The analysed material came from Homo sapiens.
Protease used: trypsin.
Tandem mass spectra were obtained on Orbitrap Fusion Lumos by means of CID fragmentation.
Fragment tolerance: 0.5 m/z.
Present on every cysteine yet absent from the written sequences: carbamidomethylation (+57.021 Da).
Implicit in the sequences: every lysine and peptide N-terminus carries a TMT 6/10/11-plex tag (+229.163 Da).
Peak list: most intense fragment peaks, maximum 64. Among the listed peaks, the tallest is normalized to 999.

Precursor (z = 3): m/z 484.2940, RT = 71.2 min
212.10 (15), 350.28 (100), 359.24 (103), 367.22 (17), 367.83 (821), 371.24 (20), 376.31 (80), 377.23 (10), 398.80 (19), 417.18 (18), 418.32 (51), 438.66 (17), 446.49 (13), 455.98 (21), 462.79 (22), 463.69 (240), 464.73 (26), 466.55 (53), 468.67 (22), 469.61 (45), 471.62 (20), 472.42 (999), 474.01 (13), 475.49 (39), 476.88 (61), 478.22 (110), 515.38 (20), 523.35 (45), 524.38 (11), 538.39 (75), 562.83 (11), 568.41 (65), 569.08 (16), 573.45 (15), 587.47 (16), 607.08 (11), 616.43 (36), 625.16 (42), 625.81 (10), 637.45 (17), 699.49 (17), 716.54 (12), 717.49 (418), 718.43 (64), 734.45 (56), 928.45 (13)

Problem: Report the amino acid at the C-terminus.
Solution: The residue is lysine (K).

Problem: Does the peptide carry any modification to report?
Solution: No, none to report.

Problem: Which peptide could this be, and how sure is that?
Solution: {"TAITTPNFK": "99%"}

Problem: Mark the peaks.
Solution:
  350.28 b5-H2O^2
  359.24 b5^2 or y1-NH3
  367.83 y4^2
  376.31 y1
  377.23 y1 13C
  418.32 y5^2
  455.98 b7-H2O^2
  468.67 y6^2
  478.22 precursor-H2O^3
  515.38 b3
  523.35 y2
  524.38 y2 13C
  538.39 b8^2
  616.43 b4
  717.49 b5
  718.43 b5 13C
  734.45 y4

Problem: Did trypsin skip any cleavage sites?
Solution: None present.

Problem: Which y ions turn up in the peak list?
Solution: y1, y2, y4, y5 and y6.

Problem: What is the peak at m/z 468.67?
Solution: What appears at m/z 468.67 is y6^2, namely the last 6 residues (TTPNFK), charge 2+.

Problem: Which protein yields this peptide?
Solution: Nucleolar and spindle-associated protein 1 (NUSAP1, Q9BXS6), residues 178 to 186.